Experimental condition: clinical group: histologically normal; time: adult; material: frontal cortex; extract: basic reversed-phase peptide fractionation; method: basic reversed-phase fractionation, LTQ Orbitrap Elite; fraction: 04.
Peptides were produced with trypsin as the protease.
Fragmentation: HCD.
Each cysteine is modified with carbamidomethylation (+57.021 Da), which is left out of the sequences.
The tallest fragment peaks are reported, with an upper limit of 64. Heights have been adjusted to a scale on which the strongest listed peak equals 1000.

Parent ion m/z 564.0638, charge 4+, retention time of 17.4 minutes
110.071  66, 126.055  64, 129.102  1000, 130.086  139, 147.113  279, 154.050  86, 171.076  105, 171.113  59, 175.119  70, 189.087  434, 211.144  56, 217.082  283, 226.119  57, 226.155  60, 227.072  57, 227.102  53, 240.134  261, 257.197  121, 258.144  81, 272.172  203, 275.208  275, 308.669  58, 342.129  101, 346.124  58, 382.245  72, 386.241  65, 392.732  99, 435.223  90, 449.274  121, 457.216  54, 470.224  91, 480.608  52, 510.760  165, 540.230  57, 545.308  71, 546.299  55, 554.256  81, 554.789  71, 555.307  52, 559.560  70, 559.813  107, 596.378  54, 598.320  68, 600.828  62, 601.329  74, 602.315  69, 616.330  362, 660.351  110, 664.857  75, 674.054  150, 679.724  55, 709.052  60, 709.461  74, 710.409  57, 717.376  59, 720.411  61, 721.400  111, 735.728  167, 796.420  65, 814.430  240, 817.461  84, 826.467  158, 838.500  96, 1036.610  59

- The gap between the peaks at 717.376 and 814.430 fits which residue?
  Spacing 97.054 -> proline (P), residue mass 97.053.

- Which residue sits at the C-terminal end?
  It is lysine (K).

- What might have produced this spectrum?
  1. SEEKKPLLEEKKPTPEDKK | firm, 99%

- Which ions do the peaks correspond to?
  129.102 y1-H2O, 130.086 y1-NH3, 147.113 y1, 189.087 a2, 211.144 internal PL, 217.082 b2, 226.155 internal KP, 227.102 internal PE, 240.134 internal EK-H2O, 257.197 y2-H2O, 258.144 internal EK, 275.208 y2, 308.669 y5++, 342.129 internal PED, 346.124 b3, 386.241 internal EKK, 470.224 internal PEDK, 480.608 b12+++, 540.230 internal PTPED, 559.560 p-H2O++++, 559.813 p-NH3++++, 598.320 y5-H2O, 602.315 b5, 616.330 y5, 660.351 b17+++, 664.857 y11++, 679.724 y17+++, 710.409 internal PLLEEK, 717.376 y6, 720.411 b12++, 721.400 y12++, 796.420 y7-H2O, 814.430 y7, 817.461 y14-H2O++, 826.467 y14++